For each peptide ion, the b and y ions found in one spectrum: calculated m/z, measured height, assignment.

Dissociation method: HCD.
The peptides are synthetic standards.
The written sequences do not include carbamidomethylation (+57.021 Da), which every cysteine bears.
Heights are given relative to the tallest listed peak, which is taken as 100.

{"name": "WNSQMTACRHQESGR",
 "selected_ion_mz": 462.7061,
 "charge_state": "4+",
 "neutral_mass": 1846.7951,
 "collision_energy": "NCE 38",
 "msms": [[175.119, 27, "y1"], [232.140, 8, "y2"], [301.130, 4, "b2"], [319.172, 40, "y3"], [357.170, 6, "y6^2"], [367.505, 3, "y9^3"], [388.162, 13, "b3"], [401.188, 6, "y10^3"], [435.220, 10, "y7^2"], [444.868, 3, "y11^3"], [448.215, 19, "y4"], [515.236, 38, "y8^2"], [550.754, 72, "y9^2"], [576.274, 19, "y5"], [601.278, 100, "y10^2"], [636.772, 3, "b10^2"], [666.798, 58, "y11^2"], [713.333, 31, "y6"], [730.828, 11, "y12^2"], [748.308, 2, "b6"], [765.322, 3, "b12^2"], [774.344, 8, "y13^2"]]}

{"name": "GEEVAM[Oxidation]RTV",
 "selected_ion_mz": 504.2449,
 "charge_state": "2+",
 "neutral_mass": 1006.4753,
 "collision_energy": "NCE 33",
 "msms": [[118.086, 2, "y1"], [187.071, 99, "b2"], [219.134, 3, "y2"], [297.157, 8, "y5^2"], [316.114, 49, "b3"], [346.692, 3, "y6^2"], [375.235, 17, "y3"], [415.182, 4, "b4"], [522.270, 27, "y4"], [593.308, 100, "y5"], [692.376, 41, "y6"], [789.356, 1, "b7"], [821.419, 27, "y7"]]}

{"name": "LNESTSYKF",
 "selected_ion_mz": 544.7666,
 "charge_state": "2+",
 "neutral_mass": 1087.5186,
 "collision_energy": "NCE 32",
 "msms": [[166.086, 51, "y1"], [228.134, 100, "b2"], [294.181, 79, "y2"], [357.177, 20, "b3"], [444.209, 4, "b4"], [457.245, 34, "y3"], [544.277, 54, "y4"], [645.324, 50, "y5"], [732.356, 78, "y6"], [795.352, 2, "b7"], [861.399, 90, "y7"], [975.442, 91, "y8"]]}

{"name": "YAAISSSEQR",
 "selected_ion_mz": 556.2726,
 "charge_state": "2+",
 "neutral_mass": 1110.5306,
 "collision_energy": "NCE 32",
 "msms": [[175.119, 4, "y1"], [235.108, 59, "b2"], [303.178, 9, "y2"], [306.145, 51, "b3"], [419.229, 3, "b4"], [432.220, 1, "y3"], [519.252, 6, "y4"], [606.284, 20, "y5"], [693.316, 100, "y6"], [806.400, 33, "y7"], [877.437, 52, "y8"], [948.474, 13, "y9"]]}

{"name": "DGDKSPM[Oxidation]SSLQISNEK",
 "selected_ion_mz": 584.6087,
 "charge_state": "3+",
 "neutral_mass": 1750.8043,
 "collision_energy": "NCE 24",
 "msms": [[147.113, 4, "y1"], [173.056, 7, "b2"], [276.155, 4, "y2"], [288.083, 5, "b3"], [295.661, 3, "y5^2"], [300.635, 12, "b6^2"], [359.690, 10, "y6^2"], [374.153, 37, "b7^2"], [390.198, 10, "y3"], [416.178, 4, "b4"], [416.232, 11, "y7^2"], [417.669, 11, "b8^2"], [459.748, 2, "y8^2"], [461.185, 11, "b9^2"], [477.230, 53, "y4"], [503.210, 10, "b5"], [503.264, 3, "y9^2"], [517.727, 8, "b10^2"], [581.756, 13, "b11^2"], [590.314, 75, "y5"], [600.262, 3, "b6"], [625.308, 6, "y11^2"], [638.298, 7, "b12^2"], [668.824, 3, "y12^2"], [681.814, 2, "b13^2"], [718.373, 100, "y6"], [732.872, 3, "y13^2"], [747.298, 15, "b7"], [790.385, 8, "y14^2"], [803.357, 1, "b15^2"], [818.896, 2, "y15^2"], [831.457, 40, "y7"], [834.330, 8, "b8"], [918.489, 8, "y8"], [921.362, 26, "b9"], [1005.521, 15, "y9"], [1034.446, 11, "b10"], [1162.505, 6, "b11"]]}

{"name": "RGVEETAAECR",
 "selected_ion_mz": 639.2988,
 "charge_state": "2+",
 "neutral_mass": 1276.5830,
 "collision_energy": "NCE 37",
 "msms": [[175.119, 30, "y1"], [214.130, 2, "b2"], [313.198, 3, "b3"], [335.150, 100, "y2"], [336.669, 1, "b6^2"], [372.188, 2, "b7^2"], [407.706, 2, "b8^2"], [442.241, 16, "b4"], [464.192, 3, "y3"], [535.229, 6, "y4"], [571.283, 14, "b5"], [606.266, 9, "y5"], [672.331, 9, "b6"], [707.314, 21, "y6"], [743.368, 23, "b7"], [814.405, 29, "b8"], [836.357, 20, "y7"], [943.448, 66, "b9"], [965.399, 11, "y8"], [1064.468, 8, "y9"], [1103.479, 9, "b10"], [1121.489, 32, "y10"]]}

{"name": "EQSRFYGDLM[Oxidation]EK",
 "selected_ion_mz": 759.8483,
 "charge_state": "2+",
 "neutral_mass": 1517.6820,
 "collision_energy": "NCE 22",
 "msms": [[147.113, 20, "y1"], [258.108, 2, "b2"], [276.155, 20, "y2"], [423.191, 12, "y3"], [501.242, 5, "b4"], [536.275, 100, "y4"], [548.757, 2, "b9^2"], [651.302, 2, "y5"], [686.796, 18, "b11^2"], [695.327, 35, "y11^2"], [708.323, 15, "y6"], [811.373, 12, "b6"], [983.422, 92, "b8"], [1096.506, 12, "b9"], [1243.541, 20, "b10"], [1372.584, 18, "b11"]]}

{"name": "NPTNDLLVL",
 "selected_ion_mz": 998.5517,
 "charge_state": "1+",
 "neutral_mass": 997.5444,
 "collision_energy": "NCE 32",
 "msms": [[212.103, 42, "b2"], [231.170, 4, "y2"], [313.151, 42, "b3"], [427.194, 19, "b4"], [542.221, 88, "b5"], [655.305, 100, "b6"], [768.389, 57, "b7"], [867.457, 19, "b8"], [884.509, 3, "y8"]]}

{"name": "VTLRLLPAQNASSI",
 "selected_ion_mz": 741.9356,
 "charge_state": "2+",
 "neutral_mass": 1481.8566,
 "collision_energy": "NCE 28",
 "msms": [[132.102, 4, "y1"], [201.123, 4, "b2"], [219.134, 17, "y2"], [306.166, 8, "y3"], [377.203, 2, "y4"], [397.268, 1, "b7^2"], [432.787, 1, "b8^2"], [470.309, 4, "b4"], [491.246, 3, "y5"], [496.816, 10, "b9^2"], [553.838, 24, "b10^2"], [583.393, 6, "b5"], [589.356, 39, "b11^2"], [619.305, 2, "y6"], [632.872, 6, "b12^2"], [676.388, 2, "b13^2"], [696.477, 100, "b6"], [787.394, 29, "y8"], [793.529, 2, "b7"], [864.567, 10, "b8"], [900.479, 1, "y9"], [992.625, 16, "b9"], [1106.668, 6, "b10"], [1177.705, 10, "b11"], [1264.737, 7, "b12"]]}

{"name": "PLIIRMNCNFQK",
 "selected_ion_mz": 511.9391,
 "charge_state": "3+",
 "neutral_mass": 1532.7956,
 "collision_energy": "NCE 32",
 "msms": [[147.113, 61, "y1"], [211.144, 51, "b2"], [275.171, 13, "y2"], [324.228, 7, "b3"], [419.752, 10, "b7^2"], [422.240, 8, "y3"], [499.767, 5, "b8^2"], [549.253, 5, "y8^2"], [556.789, 12, "b9^2"], [605.795, 34, "y9^2"], [630.323, 8, "b10^2"], [662.337, 100, "y10^2"], [694.352, 5, "b11^2"], [718.879, 84, "y11^2"], [941.397, 3, "y7"], [1112.570, 5, "b9"]]}

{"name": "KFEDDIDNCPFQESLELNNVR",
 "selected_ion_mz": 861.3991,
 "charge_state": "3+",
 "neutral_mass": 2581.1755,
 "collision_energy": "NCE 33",
 "msms": [[175.119, 27, "y1"], [274.187, 12, "y2"], [276.171, 5, "b2"], [374.679, 2, "b6^2"], [388.230, 14, "y3"], [405.213, 8, "b3"], [432.193, 2, "b7^2"], [489.214, 8, "b8^2"], [502.273, 40, "y4"], [520.240, 13, "b4"], [569.229, 17, "b9^2"], [601.312, 1, "y10^2"], [615.357, 77, "y5"], [617.756, 2, "b10^2"], [635.267, 26, "b5"], [723.373, 3, "y12^2"], [744.400, 90, "y6"], [748.351, 32, "b6"], [755.319, 2, "b12^2"], [803.388, 1, "y13^2"], [819.841, 3, "b13^2"], [857.484, 47, "y7"], [863.378, 30, "b7"], [944.516, 100, "y8"], [977.421, 22, "b8"], [1073.559, 84, "y9"], [1137.452, 47, "b9"], [1201.617, 45, "y10"], [1234.505, 2, "b10"], [1348.686, 14, "y11"], [1381.573, 8, "b11"], [1445.738, 21, "y12"]]}